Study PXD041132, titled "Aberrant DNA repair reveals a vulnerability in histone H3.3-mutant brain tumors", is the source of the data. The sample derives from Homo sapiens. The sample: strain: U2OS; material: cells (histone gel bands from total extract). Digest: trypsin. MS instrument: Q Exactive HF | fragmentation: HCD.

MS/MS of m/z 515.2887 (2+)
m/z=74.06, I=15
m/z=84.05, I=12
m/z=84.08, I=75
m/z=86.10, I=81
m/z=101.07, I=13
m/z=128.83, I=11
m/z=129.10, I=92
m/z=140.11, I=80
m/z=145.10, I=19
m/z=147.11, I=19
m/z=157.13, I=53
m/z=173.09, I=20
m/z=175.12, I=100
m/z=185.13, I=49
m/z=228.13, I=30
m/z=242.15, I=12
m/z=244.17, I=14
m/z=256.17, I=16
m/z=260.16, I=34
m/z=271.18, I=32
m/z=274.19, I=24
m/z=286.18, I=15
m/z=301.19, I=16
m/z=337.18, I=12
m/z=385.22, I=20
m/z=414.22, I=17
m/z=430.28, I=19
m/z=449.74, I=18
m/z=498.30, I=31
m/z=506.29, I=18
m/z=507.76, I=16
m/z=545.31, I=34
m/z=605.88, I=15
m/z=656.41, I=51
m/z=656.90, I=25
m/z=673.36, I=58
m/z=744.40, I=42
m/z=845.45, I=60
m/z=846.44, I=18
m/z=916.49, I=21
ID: LATAQDK(+56.03)AR (90%)
Formula: C43H76N14O15
Monoisotopic mass: 1028.5615 Da
Error: +1.3 ppm
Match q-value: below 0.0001
Source protein: Activator of basal transcription 1 (ABT1, Q9ULW3)
Protein positions: 236-244
Species: Homo sapiens
Residues whose order the peaks leave open: K7-A8
Explained peaks: imm(T) = 74.06, imm(Q-NH3) = 84.05, imm(L/I) = 86.10, imm(Q) = 101.07, AT-CO internal = 145.10, a2 = 157.13, AT internal = 173.09, y1 = 175.12, b2 = 185.13, K(+56.03)A internal = 256.17, b3 = 286.18, y5++ = 337.18, y7-H2O++ = 414.22, y3 = 430.28, y8-H2O++ = 449.74, precursor-H2O++ = 506.29, y4 = 545.31, y5 = 673.36, y6 = 744.40, y7 = 845.45, y8 = 916.49